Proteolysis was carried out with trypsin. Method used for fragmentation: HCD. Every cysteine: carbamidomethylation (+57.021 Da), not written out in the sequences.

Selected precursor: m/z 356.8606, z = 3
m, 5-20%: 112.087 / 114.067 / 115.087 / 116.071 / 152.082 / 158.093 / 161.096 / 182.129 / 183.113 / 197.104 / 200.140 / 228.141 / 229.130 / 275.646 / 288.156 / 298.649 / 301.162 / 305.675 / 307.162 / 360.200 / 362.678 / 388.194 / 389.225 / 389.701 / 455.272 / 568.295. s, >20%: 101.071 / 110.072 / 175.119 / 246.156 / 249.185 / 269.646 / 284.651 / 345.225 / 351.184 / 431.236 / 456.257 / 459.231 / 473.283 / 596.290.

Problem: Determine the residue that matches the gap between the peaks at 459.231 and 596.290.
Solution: The gap equals 137.059 and corresponds to histidine (H), which has a residue mass of 137.059.

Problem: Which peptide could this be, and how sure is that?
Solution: SGRSAHQVAR
Reliability: 0.99

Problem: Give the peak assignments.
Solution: 101.071 Q immonium, 110.072 H immonium, 112.087 R-NH3 immonium, 158.093 y1-NH3, 175.119 y1, 229.130 y2-NH3, 246.156 y2, 298.649 b6++, 301.162 b3, 305.675 y5++, 345.225 y3, 351.184 parent-NH3+++, 360.200 a4, 362.678 b7++, 388.194 b4, 431.236 a5, 455.272 y4-H2O, 456.257 y4-NH3, 459.231 b5, 473.283 y4, 568.295 a6, 596.290 b6

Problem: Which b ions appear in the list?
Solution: b3, b4, b5, b6 and b7.

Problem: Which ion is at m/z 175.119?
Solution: The annotation at m/z 175.119 is y1, which stands for the last residue (R), charge 1+.

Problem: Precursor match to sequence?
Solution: The expected m/z is 356.8601, making the error +1.4 ppm.